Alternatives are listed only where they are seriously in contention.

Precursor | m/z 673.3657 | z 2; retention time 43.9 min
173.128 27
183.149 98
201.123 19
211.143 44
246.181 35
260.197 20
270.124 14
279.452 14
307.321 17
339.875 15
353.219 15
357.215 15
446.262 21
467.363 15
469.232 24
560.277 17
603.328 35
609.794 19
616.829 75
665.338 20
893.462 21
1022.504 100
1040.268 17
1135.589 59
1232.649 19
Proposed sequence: IPIEEVFEQ(+0.98)LK
How sure: 0.90
Mods: deamidation on Q9; Calculated mass: 1344.7177 Da; Mass error: -0.6 ppm; Share of listed intensity explained: 59%; Bond coverage: 5 of 10; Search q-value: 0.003; Measured neutral mass: 1344.717 Da; Residues whose order the peaks leave open: E5-Q9, L10-K11
Annotation:
mz,ion
183.149,a2
211.143,b2
260.197,y2
469.232,int PIEE
616.829,y10 2+
893.462,y7
1022.504,y8
1135.589,y9
1232.649,y10

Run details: Species sampled: Nicotiana benthamiana. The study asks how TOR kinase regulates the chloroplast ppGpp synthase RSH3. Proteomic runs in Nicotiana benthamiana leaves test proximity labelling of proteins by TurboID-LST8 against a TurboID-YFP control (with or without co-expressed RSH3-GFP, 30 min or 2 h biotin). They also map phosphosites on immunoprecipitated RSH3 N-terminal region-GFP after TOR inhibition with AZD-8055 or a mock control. The sample: material: leaf; treatment: biotin labelling; extract: streptavidin enrichment of biotinylated proteins. Protease: trypsin. Which instrument and fragmentation? Q Exactive and HCD.